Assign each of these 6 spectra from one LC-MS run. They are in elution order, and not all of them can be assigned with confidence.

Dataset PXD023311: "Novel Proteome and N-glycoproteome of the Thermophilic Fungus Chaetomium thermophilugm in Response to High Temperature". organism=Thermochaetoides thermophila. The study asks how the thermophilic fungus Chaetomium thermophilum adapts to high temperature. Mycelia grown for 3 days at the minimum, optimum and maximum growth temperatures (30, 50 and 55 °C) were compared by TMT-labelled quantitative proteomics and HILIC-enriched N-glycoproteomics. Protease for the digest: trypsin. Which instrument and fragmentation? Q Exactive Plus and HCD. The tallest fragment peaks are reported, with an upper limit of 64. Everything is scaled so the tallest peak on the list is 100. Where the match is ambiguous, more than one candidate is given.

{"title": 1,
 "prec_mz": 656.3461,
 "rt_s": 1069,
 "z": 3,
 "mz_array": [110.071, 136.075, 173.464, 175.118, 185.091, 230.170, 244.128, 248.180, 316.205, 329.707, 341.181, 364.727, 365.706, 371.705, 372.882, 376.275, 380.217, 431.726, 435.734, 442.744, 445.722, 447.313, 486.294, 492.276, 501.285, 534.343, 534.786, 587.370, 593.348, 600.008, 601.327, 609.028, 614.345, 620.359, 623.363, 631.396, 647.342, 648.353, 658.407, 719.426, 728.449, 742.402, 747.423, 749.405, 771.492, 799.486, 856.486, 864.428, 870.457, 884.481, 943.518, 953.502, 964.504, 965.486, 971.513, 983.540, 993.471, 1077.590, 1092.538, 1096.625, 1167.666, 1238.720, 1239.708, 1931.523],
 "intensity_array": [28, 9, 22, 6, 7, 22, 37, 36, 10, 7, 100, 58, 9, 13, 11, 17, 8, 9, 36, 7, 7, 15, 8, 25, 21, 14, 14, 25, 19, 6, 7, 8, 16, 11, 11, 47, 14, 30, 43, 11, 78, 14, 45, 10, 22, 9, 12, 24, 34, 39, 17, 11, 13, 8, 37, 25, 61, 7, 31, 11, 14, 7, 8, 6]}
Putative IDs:
1. (tmt)-TYVHC(cam)LNSTLTATTR [90%]
Chemical formula: C81[13C]4H140N23[15N]O27S | Protein match: serine--tRNA ligase (CTHT_0028030, G0S7G2)
Ion assignments: y1+ (175.12); y9+ (964.50); y10+ (1077.59); b3+ (593.35); b4++ (365.71); b5++ (445.72); Imm-H (110.07); Imm-Y (136.08); tag ion (230.17)
Likely also present: (tmt)-QQQQQLLAAPPGTK(tmt) (3+), giving y1+ (376.28); y3+ (534.34); b3+ (614.35); y4+ (631.40); y5+ (728.45); b4+ (742.40); y6+ (799.49); b5+ (870.46); b6+ (983.54); b7+ (1096.63); b8+ (1167.67)

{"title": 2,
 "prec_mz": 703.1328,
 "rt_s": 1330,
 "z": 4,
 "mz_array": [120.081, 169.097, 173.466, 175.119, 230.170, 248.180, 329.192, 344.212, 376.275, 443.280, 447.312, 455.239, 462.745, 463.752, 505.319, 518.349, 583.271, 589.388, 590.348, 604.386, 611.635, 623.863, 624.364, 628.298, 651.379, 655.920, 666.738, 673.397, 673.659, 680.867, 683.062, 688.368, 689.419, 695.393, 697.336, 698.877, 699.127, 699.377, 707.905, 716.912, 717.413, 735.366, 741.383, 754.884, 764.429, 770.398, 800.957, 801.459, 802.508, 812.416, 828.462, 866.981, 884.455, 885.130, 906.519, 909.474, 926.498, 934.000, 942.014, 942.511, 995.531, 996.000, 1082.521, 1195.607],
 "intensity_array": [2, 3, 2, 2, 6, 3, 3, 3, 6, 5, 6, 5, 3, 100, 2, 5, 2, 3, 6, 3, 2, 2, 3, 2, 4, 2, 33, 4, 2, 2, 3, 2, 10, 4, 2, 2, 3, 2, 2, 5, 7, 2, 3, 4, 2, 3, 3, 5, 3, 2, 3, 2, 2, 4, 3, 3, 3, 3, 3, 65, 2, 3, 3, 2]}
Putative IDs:
1. (tmt)-NVFVIGATNRPEQLDPALC(cam)RPGR [99%]
Chemical formula: C119[13C]4H202N37[15N]O35S | Protein match: Putative cell division control protein (CTHT_0027280, G0S6Y2)
Ion assignments: y1+ (175.12); y3+ (329.19); y8+ (926.50); y8++ (463.75); y13++ (754.88); b1+ (344.21); b2+ (443.28); b3+ (590.35); b4+ (689.42); b5+ (802.51); b10++ (651.38); b12++ (764.43); b13++ (828.46); b15++ (942.51); y5-NH3+ (628.30); y6-NH3+ (741.38); y7-NH3+ (812.42); y8-NH3+ (909.47); y8-NH3++ (455.24); y18-NH3++ (996.00); b15-NH3++ (934.00); parent-NH3++++ (698.88); internal-PA (169.10); internal-PEQLD (583.27); Imm-F (120.08); tag ion (230.17); parent-NH3++++ isotope (699.13); parent-NH3++++ 2nd isotope (699.38)

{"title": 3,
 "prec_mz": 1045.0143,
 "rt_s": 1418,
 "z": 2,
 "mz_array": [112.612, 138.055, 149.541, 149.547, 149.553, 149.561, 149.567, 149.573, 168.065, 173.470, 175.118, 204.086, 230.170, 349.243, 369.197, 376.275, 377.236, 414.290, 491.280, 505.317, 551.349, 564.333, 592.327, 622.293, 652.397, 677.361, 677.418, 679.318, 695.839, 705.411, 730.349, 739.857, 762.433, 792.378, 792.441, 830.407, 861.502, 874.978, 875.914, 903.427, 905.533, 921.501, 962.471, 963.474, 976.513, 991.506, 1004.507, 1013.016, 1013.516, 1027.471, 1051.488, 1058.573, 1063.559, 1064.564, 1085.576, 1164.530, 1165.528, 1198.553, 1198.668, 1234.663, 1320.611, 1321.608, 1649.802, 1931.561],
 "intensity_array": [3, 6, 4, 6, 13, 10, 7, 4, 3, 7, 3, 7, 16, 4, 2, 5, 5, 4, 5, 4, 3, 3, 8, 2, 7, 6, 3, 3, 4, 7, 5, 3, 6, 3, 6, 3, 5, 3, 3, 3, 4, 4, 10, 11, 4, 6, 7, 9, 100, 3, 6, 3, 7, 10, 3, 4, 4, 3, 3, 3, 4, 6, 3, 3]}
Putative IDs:
1. (tmt)-FNTIGVSDGISM(ox)GTTGMR [80%]
2. (tmt)-FNTIGVSDGISMGTTGM(ox)R [10%]
The doubt is over which residue is modified.
Protein match: dihydroxy-acid dehydratase (CTHT_0068400, G0SH22)
Ion assignments under the best match: y1+ (175.12); y6+ (622.29); b1+ (377.24); b2+ (491.28); b3+ (592.33); b4+ (705.41); b5+ (762.43); b6+ (861.50); b8+ (1063.56); y10-CH4SO+ (962.47); y12-CH4SO+ (1164.53); y14-CH4SO+ (1320.61); a1+ (349.24); a3+ (564.33); a4+ (677.42); parent-CH4SO++ (1013.02); tag ion (230.17); y10-CH4SO+ isotope (963.47); y12-CH4SO+ isotope (1165.53); y14-CH4SO+ isotope (1321.61)

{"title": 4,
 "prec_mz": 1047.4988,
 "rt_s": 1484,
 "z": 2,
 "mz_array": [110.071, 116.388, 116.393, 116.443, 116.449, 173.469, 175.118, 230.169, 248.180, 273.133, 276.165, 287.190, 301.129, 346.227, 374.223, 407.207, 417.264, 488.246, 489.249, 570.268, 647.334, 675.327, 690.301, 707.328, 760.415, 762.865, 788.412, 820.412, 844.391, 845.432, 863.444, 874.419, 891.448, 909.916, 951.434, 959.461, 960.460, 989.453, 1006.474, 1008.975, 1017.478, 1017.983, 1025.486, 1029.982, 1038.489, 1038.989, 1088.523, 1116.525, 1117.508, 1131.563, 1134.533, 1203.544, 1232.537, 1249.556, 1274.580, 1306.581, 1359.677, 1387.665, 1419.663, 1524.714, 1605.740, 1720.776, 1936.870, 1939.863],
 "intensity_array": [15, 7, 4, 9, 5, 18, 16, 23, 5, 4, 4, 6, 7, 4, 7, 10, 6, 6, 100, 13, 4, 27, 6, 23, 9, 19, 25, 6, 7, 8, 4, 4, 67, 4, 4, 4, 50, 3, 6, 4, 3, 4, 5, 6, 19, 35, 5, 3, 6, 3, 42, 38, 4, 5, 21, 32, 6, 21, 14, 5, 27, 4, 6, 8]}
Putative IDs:
1. (tmt)-GSDWLGDQDAIHYMTR [99%]
Chemical formula: C88[13C]4H137N24[15N]O29S | Protein match: Succinate dehydrogenase [ubiquinone] flavoprotein subunit, mitochondrial (CTHT_0057970, G0SCP6)
Ion assignments: y1+ (175.12); y2+ (276.17); y3+ (407.21); y4+ (570.27); y5+ (707.33); y6+ (820.41); y7+ (891.45); y8+ (1006.47); y9+ (1134.53); y10+ (1249.56); y11+ (1306.58); y12+ (1419.66); y13+ (1605.74); y14+ (1720.78); b1+ (287.19); b2+ (374.22); b3+ (489.25); b4+ (675.33); b5+ (788.41); b6+ (845.43); b7+ (960.46); b8+ (1088.52); b9+ (1203.54); b10+ (1274.58); b11+ (1387.67); b12+ (1524.71); b12++ (762.87); b13++ (844.39); b14++ (909.92); y5-NH3+ (690.30); y7-NH3+ (874.42); y8-NH3+ (989.45); y9-H2O+ (1116.53); y9-NH3+ (1117.51); y10-NH3+ (1232.54); b15-H2O++ (951.43); a2+ (346.23); a4+ (647.33); a5+ (760.42); a11+ (1359.68); parent-H2O++ (1038.49); parent-NH3++ (1038.99); internal-HY-CO (273.13); internal-HY (301.13); Imm-H (110.07); tag ion (230.17)

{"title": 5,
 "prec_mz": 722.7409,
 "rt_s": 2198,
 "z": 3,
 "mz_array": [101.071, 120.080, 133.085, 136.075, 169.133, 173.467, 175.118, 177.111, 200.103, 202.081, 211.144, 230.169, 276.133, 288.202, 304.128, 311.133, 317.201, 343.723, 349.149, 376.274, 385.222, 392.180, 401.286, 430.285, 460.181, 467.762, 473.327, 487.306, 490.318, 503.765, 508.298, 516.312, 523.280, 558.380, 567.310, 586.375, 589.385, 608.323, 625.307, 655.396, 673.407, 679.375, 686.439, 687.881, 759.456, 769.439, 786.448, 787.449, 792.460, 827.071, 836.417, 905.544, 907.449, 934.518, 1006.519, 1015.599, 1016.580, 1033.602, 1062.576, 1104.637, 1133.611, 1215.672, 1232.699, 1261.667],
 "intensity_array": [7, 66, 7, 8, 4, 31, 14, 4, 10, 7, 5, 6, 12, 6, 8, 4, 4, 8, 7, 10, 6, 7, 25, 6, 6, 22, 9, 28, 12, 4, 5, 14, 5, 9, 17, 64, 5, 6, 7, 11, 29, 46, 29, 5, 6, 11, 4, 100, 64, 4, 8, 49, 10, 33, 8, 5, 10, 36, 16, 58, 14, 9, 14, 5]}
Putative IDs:
1. (tmt)-SIGVSNFQAQLLYDLLR [99%]
Chemical formula: C96[13C]4H161N24[15N]O28 | Protein match: NAD(P)H-dependent D-xylose reductase-like protein (CTHT_0056950, G0SCE7)
Ion assignments: y1+ (175.12); y2+ (288.20); y3+ (401.29); y4+ (516.31); y5+ (679.38); y6+ (792.46); y7+ (905.54); y8+ (1033.60); y9+ (1104.64); y10+ (1232.70); b1+ (317.20); b2+ (430.29); b3+ (487.31); b4+ (586.38); b5+ (673.41); b6+ (787.45); b7+ (934.52); b8+ (1062.58); b9+ (1133.61); b10+ (1261.67); y8-H2O+ (1015.60); y8-NH3+ (1016.58); y8-H2O++ (508.30); y10-NH3+ (1215.67); b5-H2O+ (655.40); b6-H2O+ (769.44); a4+ (558.38); a6+ (759.46); internal-QA (200.10); internal-SN (202.08); internal-FQ (276.13); internal-SNF (349.15); internal-LYD (392.18); Imm-Q (101.07); Imm-F (120.08); Imm-Y (136.08); tag ion (230.17)

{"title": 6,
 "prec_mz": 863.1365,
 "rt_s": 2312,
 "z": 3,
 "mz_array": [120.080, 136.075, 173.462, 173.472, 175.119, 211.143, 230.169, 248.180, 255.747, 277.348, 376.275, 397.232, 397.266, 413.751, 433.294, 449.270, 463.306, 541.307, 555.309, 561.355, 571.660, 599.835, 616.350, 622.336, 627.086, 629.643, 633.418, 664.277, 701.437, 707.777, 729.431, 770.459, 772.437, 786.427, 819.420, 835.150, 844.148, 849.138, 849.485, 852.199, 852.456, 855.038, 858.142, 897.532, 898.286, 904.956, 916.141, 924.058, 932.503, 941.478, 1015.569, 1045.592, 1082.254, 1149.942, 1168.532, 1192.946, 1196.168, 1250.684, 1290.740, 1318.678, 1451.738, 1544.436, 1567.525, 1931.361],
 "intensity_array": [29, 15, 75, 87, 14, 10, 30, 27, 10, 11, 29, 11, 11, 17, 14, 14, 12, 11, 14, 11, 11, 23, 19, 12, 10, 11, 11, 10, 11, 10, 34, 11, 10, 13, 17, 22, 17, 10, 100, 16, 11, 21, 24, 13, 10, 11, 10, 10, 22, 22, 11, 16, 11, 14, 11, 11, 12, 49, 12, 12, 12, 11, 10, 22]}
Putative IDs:
1. (tmt)-INAINAATEAAC(cam)LILSVDETIR [90%]
Chemical formula: C108[13C]4H192N29[15N]O37S | Protein match: T-complex protein 1 subunit eta (CTHT_0018870, G0S2X8)
Ion assignments: y1+ (175.12); y7+ (819.42); y8+ (932.50); y9+ (1045.59); b7+ (897.53); tag ion (230.17)